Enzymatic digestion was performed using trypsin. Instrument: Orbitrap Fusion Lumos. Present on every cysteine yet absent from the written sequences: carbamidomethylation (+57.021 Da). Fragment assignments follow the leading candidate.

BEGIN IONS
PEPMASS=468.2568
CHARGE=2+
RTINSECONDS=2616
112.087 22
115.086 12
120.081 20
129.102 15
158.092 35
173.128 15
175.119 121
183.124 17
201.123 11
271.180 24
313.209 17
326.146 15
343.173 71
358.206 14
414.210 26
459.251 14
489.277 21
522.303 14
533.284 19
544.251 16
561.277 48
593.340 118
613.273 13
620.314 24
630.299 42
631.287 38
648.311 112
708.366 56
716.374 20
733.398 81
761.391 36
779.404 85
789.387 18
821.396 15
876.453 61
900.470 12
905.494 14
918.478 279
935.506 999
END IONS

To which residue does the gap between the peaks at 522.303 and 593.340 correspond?
The peaks are 71.037 apart, matching alanine (A) with residue mass 71.037.

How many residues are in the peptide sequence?
Residue count: 8.

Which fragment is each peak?
112.087 -> imm. R-NH3, 120.081 -> imm. F, 158.092 -> y1-NH3, 175.119 -> y1, 271.180 -> y2-NH3, 326.146 -> b3-NH3, 343.173 -> b3, 358.206 -> y3-NH3, 414.210 -> b4, 459.251 -> precursor-H2O^2+, 522.303 -> y4, 533.284 -> a5, 544.251 -> b5-NH3, 561.277 -> b5, 593.340 -> y5, 620.314 -> a6, 630.299 -> b6-H2O, 631.287 -> b6-NH3, 648.311 -> b6, 708.366 -> y6, 733.398 -> a7, 761.391 -> b7, 779.404 -> y7, 935.506 -> precursor

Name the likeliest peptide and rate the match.
RADAFSLR, very strong, 99%

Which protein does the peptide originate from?
Tektin (g.25433, A0A1B6GWJ6, Cuerna arida), residues 34 to 41 (shared; other genes: 1).

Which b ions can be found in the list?
b3, b4, b5, b6 and b7.

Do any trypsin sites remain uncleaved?
Yes: after R1 (1 in all).